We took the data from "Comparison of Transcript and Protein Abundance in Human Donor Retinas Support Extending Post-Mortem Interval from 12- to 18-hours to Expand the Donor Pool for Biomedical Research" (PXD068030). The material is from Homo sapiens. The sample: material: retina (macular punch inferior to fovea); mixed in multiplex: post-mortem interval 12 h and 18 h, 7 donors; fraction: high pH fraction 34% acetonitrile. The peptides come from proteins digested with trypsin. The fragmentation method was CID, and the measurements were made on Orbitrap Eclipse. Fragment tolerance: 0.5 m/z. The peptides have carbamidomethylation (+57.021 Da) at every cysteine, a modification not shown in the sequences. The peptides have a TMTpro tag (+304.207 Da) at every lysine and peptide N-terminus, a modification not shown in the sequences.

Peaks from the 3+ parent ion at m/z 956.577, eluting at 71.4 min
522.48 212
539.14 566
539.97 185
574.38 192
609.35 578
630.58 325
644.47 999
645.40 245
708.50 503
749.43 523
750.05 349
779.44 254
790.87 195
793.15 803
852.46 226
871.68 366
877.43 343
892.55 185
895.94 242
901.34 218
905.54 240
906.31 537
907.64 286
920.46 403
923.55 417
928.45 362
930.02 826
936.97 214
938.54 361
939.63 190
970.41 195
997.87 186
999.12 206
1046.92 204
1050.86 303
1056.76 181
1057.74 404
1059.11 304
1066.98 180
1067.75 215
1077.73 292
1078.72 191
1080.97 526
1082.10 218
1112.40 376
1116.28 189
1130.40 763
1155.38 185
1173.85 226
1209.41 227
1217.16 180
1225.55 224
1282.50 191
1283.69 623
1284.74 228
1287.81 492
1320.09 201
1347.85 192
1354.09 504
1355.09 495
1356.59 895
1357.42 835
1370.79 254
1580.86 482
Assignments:
y2 +AK 522.48
y3 +S 609.35
y4 +V 708.50
y5 +Y 871.68
y6 +G 928.45
y7 +E 1057.74
y9 +PE 1283.69
y10 +S 1370.79
y12 +PL 1580.86
y12++ 790.87
y14++ +PL 895.94
y15++ +K 1112.40
y18++ +GVA 1225.55
b3 +IGV 574.38
b5 +AK 1077.73
b7 +PL 1287.81
b7++ 644.47
b9++ +PL 749.43
b10++ +S 793.15
b12++ +PE 906.31
b13++ +E 970.41
b14++ +G 999.12
b15++ +Y 1080.97
b16++ +V 1130.40
b17++ +S 1173.85
b18++ +A 1209.41
b5 isotope 1078.72
y9 isotope 1284.74
Assignment: IGVAKPLPLSPEEGYVSAK
Certainty: secure
Close rivals: nothing close
Matched intensity: 49%; Bond coverage: 14 of 18; From protein: Multiple PDZ domain protein (MPDZ, O75970); Position in protein: 781-799; Protein's organism: Homo sapiens; Precursor neutral mass: 2866.709 Da; Order not shown by the fragments: G2-V3, P6-L7, P8-L9, P11-E12